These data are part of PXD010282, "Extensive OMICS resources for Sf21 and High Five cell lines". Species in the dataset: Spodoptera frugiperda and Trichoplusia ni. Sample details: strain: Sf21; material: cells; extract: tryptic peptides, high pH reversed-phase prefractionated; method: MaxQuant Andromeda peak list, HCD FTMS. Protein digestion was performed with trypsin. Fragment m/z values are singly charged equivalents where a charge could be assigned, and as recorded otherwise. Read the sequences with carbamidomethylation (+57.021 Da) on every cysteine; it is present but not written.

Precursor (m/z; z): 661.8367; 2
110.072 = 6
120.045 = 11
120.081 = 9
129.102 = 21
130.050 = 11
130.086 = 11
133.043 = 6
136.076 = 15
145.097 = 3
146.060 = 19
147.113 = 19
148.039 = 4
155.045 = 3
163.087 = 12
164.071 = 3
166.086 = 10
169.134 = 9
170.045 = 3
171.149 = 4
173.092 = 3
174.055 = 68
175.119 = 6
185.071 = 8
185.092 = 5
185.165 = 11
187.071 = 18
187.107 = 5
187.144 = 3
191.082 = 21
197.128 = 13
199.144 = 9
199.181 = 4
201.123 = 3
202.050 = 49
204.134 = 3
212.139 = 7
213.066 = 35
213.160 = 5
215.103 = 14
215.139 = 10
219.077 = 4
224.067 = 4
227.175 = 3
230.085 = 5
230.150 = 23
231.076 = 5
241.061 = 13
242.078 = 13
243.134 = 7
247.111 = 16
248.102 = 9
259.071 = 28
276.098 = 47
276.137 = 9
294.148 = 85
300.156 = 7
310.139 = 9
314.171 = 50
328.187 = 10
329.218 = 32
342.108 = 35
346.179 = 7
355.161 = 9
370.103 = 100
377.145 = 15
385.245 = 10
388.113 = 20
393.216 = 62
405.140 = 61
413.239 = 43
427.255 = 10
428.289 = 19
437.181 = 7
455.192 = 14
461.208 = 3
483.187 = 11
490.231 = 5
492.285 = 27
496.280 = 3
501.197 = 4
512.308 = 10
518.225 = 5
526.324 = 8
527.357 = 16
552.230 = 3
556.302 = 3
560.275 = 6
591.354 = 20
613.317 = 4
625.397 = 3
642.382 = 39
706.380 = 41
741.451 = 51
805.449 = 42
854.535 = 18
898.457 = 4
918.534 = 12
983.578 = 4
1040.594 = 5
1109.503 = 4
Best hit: W(diox)GEIVDVVVM(ox)K
Assignment confidence: highly likely, 90%
Other candidates: nothing close
Mods: dioxidation on W1 and oxidation on M10
Formula: C59H95N13O19S
Calculated monoisotopic mass: 1321.6588 Da
Precursor error: +0.0 ppm
Share of listed intensity explained: 52%
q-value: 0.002
Residues the ladder does not order: W1-G2
Peak labels:
mz,ion
147.113,y1
294.148,y2
393.216,y3
492.285,y4
591.354,y5
706.380,y6
805.449,y7
918.534,y8
276.098,b2
405.140,b3
518.225,b4
129.102,y1-H2O
130.086,y1-NH3
230.150,y2-CH4SO
276.137,y2-H2O
329.218,y3-CH4SO
428.289,y4-CH4SO
527.357,y5-CH4SO
642.382,y6-CH4SO
741.451,y7-CH4SO
854.535,y8-CH4SO
983.578,y9-CH4SO
1040.594,y10-CH4SO
191.082,a1
248.102,a2
377.145,a3
490.231,a4
300.156,int. GEI
314.171,int. VDV
328.187,int. IVD
346.179,int. VVM(ox)
413.239,int. VDVV
427.255,int. IVDV